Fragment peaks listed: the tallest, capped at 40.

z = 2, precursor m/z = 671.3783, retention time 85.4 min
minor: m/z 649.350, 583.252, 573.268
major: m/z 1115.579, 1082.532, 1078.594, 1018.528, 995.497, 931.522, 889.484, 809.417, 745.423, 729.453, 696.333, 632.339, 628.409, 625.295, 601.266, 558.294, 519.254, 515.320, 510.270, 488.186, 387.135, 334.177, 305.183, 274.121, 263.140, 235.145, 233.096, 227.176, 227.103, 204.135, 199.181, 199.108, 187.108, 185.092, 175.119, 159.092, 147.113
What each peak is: 147.113 (y1 +K), 204.135 (y2 +G), 305.183 (y3 +T), 515.320 (y5 +PL), 628.409 (y6 +L), 729.453 (y7 +T), 889.484 (y8 +C[Carbamidomethyl]), 1018.528 (y9 +E), 1115.579 (y10 +P), 558.294 (y10^2+), 227.176 (b2 +IL), 187.108 (y2-NH3), 809.417 (b7-H2O), 199.181 (a2), 199.108 (internal PE-CO), 227.103 (internal PE), 387.135 (internal PEC[Carbamidomethyl]), 601.266 (internal PEC[Carbamidomethyl]TL)
Leading candidate: ILPEC[Carbamidomethyl]TLPLTGK
Certainty: 99%
Other candidates: n/a
PTMs: carbamidomethylation on C5; Elemental formula: C60H104N14O18S; Precursor mass error: +3.5 ppm; Explained intensity: 55%; Bonds covered: 9 of 11; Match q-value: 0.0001; Protein: Succinyl-CoA:3-ketoacid-coenzyme A transferase (A0A8R2C940); Position in protein: 442-453; Organism: Bombyx mori; Precursor neutral mass: 1340.742 Da

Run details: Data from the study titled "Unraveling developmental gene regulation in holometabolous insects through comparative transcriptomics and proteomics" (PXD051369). The sample was prepared from Bombyx mori. Recorded for this sample: material: whole animal; time: egg, freshly laid (white); stage: egg. Protease used: trypsin. The mass spectrometer used was Orbitrap Exploris 480, with HCD as the fragmentation method.